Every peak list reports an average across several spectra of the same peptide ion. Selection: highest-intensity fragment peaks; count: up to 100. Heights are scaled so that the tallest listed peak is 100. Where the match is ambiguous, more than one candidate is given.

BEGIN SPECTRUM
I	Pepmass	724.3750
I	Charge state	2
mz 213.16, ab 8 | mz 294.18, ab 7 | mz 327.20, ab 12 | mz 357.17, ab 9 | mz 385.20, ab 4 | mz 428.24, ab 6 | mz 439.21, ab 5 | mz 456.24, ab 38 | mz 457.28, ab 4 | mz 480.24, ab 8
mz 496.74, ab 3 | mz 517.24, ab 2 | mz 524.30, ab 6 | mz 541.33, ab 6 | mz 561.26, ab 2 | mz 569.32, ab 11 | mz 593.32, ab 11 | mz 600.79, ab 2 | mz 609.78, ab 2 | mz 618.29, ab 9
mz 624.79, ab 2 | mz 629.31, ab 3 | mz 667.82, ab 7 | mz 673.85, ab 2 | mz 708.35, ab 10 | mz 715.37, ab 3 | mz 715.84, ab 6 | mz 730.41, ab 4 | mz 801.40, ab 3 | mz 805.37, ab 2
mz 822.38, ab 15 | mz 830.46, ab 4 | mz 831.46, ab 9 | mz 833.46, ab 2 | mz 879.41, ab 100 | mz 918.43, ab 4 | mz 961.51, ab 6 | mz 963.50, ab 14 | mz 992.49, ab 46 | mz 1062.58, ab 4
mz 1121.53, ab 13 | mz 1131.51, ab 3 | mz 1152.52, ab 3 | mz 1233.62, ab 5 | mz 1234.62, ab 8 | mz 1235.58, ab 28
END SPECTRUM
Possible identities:
1) IVNEIGNDLADFK (near certain, 99%)
Calculated mass: 1446.7355 Da
Share of listed intensity explained: 79%
Bonds covered: 10 of 12
Fragment annotation: 213.16 b_2, 294.18 y_2, 327.20 b_3, 357.17 int(NEI), 428.24 a_4, 439.21 b_4-NH3, 456.24 b_4, 480.24 y_4, 496.74 y_9++, 541.33 a_5, 561.26 y_10++, 569.32 b_5, 593.32 y_5, 609.78 y_11-NH3++, 618.29 y_11++, 667.82 y_12++, 708.35 y_6, 715.84 prec-NH3++, 805.37 y_7-NH3, 822.38 y_7, 879.41 y_8, 992.49 y_9, 1121.53 y_10, 1235.58 y_11

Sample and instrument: Biological source: Zea mays. The technique used to fragment the peptides was CID.